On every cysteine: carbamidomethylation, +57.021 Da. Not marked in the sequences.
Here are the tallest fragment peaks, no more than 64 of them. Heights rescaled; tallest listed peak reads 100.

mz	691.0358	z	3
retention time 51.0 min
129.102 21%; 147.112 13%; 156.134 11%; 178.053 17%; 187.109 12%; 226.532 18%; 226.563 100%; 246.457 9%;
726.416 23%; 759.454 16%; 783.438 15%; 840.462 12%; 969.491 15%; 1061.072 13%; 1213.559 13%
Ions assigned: 147.112 [y1 +K]; 759.454 [y6]; 726.416 [b6]; 783.438 [b7 +G]; 840.462 [b8 +G]; 969.491 [b9 +E]; 1213.559 [b11 +ED]; 129.102 [y1-H2O]
Candidates, best first:
1. VIRDELGGEEDVEIKELK	90%
Modifications: none; Monoisotopic mass: 2070.0845 Da; Bond coverage: 7 of 17; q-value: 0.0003; Observed mass: 2070.086 Da

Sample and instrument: Source species: Fervidobacterium changbaicum. Sample details: strain: CBS-1; genome: CP026721. The protein sample was treated with trypsin for digestion. These spectra were measured on Orbitrap Exploris 480.